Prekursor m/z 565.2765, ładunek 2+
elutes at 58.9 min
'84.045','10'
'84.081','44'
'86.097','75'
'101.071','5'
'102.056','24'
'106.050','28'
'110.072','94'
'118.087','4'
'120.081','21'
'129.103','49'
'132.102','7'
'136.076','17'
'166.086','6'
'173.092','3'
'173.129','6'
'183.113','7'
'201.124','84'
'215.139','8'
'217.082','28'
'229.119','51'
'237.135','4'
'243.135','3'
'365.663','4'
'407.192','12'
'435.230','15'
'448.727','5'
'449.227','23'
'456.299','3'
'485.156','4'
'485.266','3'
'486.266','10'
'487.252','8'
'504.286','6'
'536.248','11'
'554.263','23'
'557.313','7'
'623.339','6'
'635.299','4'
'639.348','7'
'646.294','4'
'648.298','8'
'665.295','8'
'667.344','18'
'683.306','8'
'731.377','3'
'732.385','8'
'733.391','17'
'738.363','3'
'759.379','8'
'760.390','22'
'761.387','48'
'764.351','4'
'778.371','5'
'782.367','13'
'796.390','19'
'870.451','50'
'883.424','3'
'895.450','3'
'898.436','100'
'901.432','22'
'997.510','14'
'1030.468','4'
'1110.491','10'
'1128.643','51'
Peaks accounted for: 201.124 is a2, 86.097 is imm L/I, 229.119 is b2, 84.081 is imm K-NH3, 217.082 is y2-H2O, 106.050 is y1, 102.056 is imm E, 901.432 is y7, 120.081 is imm F, 136.076 is imm Y, 782.367 is b6, 407.192 is int(YDK), 84.045 is imm E-H2O, 623.339 is y5, 764.351 is b6-H2O, 1030.468 is y8, 635.299 is b5, 895.450 is b7, 738.363 is y6, 883.424 is y7-H2O
Call: VEYDKFIES [0.99]
Formula: C52H76N10O18
Calculated monoisotopic mass: 1128.5339 Da
Mass error: +4.0 ppm
Share of listed intensity explained: 39%
Protein's organism: Homo sapiens
Residues whose order the peaks leave open: none

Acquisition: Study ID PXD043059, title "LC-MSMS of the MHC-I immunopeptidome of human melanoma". Biological source: Homo sapiens. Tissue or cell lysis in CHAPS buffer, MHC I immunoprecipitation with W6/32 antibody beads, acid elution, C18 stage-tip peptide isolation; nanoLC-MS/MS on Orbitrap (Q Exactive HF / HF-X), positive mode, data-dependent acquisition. Sample conditions: extract: MHC class I immunoprecipitated peptides. The peptides went into the measurement without being digested by a protease.